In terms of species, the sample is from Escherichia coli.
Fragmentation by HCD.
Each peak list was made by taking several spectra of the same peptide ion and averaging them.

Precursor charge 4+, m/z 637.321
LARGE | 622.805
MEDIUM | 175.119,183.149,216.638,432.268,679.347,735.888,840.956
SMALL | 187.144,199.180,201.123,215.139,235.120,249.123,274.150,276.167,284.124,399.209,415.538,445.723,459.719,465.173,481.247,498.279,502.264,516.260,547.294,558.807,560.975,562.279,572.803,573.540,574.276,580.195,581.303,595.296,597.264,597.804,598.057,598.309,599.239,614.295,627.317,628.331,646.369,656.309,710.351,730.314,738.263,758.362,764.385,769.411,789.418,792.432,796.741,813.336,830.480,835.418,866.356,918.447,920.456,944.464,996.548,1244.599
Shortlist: {"ASPHDDDKPILLPGEWEVN[Deamidated]TRR": "99%"}
Molecular formula: C111H172N32O37
Calculated monoisotopic mass: 2545.2561 Da
Intensity explained: 65%
Cleavages seen: 14 of 21
Protein: Hydroxycarboxylate dehydrogenase B (hcxB, P30178)
Protein positions: 300-321
Fragment ions: y10 2+ (622.805), y12 2+ (735.888), y11 2+ (679.347), y3 2+ (216.638), y3 (432.268), y1 (175.119), y14 2+ (840.956), y13 2+ (792.432), y4 (547.294), y10 3+ (415.538), y9 2+ (574.276), int. PH (235.120), y20 4+ isotope (598.057), b8 (866.356), y10-NH3 2+ (614.295), y10 (1244.599), int. PHDDD (580.195), y20 4+ 2nd isotope (598.309), y20 4+ (597.804), y19 3+ (764.385), y7 2+ (481.247), y20 3+ (796.741), int. PGE (284.124), y14 3+ (560.975), y4 2+ (274.150), y5 (646.369), b7 (738.263), y7-NH3 (944.464), y19 4+ (573.540), b11 2+ (595.296), int. PGEWE (599.239), int. PHDD (465.173)